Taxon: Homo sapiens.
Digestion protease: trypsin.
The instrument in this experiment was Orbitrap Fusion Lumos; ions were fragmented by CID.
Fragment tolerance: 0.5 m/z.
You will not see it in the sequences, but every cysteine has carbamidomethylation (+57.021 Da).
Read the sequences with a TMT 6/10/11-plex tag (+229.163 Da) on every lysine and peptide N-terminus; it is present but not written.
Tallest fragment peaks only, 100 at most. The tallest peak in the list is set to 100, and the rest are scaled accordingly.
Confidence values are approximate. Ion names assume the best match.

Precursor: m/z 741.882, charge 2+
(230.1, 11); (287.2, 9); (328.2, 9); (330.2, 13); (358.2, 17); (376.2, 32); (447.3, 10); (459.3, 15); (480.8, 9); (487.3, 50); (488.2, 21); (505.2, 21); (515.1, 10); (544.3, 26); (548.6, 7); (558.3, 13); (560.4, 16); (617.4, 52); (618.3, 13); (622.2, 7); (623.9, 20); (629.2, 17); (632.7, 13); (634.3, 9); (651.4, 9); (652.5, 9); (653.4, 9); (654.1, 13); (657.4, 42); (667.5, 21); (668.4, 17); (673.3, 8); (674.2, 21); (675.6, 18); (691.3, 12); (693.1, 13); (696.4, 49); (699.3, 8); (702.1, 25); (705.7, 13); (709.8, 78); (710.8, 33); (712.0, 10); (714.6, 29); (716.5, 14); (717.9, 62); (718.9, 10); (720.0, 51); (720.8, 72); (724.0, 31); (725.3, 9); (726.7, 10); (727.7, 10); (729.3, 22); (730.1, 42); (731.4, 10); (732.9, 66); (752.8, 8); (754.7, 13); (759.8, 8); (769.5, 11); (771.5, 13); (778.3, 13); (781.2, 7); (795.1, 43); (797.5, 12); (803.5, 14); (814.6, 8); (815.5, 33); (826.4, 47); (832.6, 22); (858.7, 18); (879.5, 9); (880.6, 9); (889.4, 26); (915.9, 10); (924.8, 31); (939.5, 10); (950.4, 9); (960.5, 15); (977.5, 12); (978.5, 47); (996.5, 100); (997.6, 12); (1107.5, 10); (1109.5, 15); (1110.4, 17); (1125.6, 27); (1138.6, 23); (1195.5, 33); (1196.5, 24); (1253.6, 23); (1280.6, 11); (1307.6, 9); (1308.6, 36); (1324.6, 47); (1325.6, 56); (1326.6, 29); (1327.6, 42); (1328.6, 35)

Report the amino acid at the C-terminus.
R, arginine.

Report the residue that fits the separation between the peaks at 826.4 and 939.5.
The residue matching the gap of 113.1 is leucine or isoleucine (L/I), residue mass 113.1.

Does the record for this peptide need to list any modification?
No, there is none to report.

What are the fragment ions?
- 505.2: y(4)
- 668.4: y(5) +Y
- 769.5: y(6) +T
- 826.4: y(7) +G
- 939.5: y(8) +L
- 996.5: y(9) +G
- 1125.6: y(10) +E
- 287.2: b(1) +G
- 358.2: b(2) +A
- 487.3: b(3) +E
- 544.3: b(4) +G
- 657.4: b(5) +L
- 815.5: b(7) +GT
- 978.5: b(8) +Y
- 1138.6: b(9) +C
- 1195.5: b(10) +G
- 1308.6: b(11) +L
- 328.2: y(3)-NH3
- 696.4: b(6)-H2O
- 797.5: b(7)-H2O
- 960.5: b(8)-H2O
- 330.2: a(2)
- 459.3: a(3)
- 732.9: precursor-H2O++
- 997.6: y(9) 13C

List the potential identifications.
GAEGLGTYCGLR
Confidence in the match: very strong, 99%